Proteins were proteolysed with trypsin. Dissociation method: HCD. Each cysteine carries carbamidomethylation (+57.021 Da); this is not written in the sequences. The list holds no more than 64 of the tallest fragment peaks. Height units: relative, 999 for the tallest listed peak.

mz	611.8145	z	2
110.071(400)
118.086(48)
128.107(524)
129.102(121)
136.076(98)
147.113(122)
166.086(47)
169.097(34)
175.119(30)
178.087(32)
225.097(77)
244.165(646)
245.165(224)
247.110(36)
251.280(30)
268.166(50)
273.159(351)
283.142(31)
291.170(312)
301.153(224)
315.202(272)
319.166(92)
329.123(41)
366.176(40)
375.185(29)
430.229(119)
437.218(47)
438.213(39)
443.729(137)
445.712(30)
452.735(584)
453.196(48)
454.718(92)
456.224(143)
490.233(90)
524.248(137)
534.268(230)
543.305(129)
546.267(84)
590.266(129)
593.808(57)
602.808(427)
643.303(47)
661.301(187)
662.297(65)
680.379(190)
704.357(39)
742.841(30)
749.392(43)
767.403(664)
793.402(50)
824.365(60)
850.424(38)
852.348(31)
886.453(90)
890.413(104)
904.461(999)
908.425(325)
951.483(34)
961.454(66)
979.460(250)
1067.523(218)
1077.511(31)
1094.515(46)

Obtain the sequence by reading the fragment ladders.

The precursor at m/z 611.8145 with charge 2+ has a neutral mass of 1221.614 Da.

y-ion ladder, read starting at the C-terminus, from H2O plus a proton (19.018):
y1 147.113: +128.095 = K
y2 244.165: +97.052 = P
y3 315.202: +71.037 = A
y4 430.229: +115.027 = D
y6 680.379: +250.150 = possibly H + L/I (order not shown)
y7 767.403: +87.024 = S
y8 904.461: +137.058 = H
y9 1067.523: +163.062 = Y
What remains between the final y ion and the whole peptide (MH+)? 155.10 = L/I with the terminal +42.01

The b ladder begins at 1.007 (a proton) and is read from the N-terminus:
b(n) 319.166: +318.159 = a gap of unknown composition
b(n) 456.224: +137.058 = H
b(n) 793.402: +337.178 = a gap of unknown composition
b(n) 908.425: +115.023 = D
b(n) 979.460: +71.035 = A
Last b -> MH+ - H2O (whole peptide): 225.15 = possibly K + P (order not shown)

Combined: [+42.0106]-LYHS<gap 250.150>DAPK. These steps give only the mass of each gap. Mass does not tell L from I, so L stands for either.

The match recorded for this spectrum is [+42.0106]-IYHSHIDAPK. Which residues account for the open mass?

The gap of 250.150 is HI, calculated 250.143.
Calculated mass 1221.614 Da; observed 1221.614 Da.

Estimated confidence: almost certain, 99%
Matched peaks:
* 147.113 = y1
* 244.165 = y2
* 315.202 = y3
* 430.229 = y4
* 680.379 = y6
* 767.403 = y7
* 904.461 = y8
* 452.735 = y8^2+
* 1067.523 = y9
* 534.268 = y9^2+
* 319.166 = b2
* 456.224 = b3
* 793.402 = b6
* 908.425 = b7
* 454.718 = b7^2+
* 979.460 = b8
* 490.233 = b8^2+
* 129.102 = y1-18
* 749.392 = y7-18
* 886.453 = y8-18
* 443.729 = y8-18^2+
* 301.153 = b2-18
* 438.213 = b3-18
* 662.297 = b5-18
* 890.413 = b7-18
* 445.712 = b7-18^2+
* 961.454 = b8-18
* 128.107 = a1
* 291.170 = a2
* 602.808 = parent-18^2+
* 169.097 = int AP
* 225.097 = int HS
* 366.176 = int HID
* 110.071 = imm H
* 136.076 = imm Y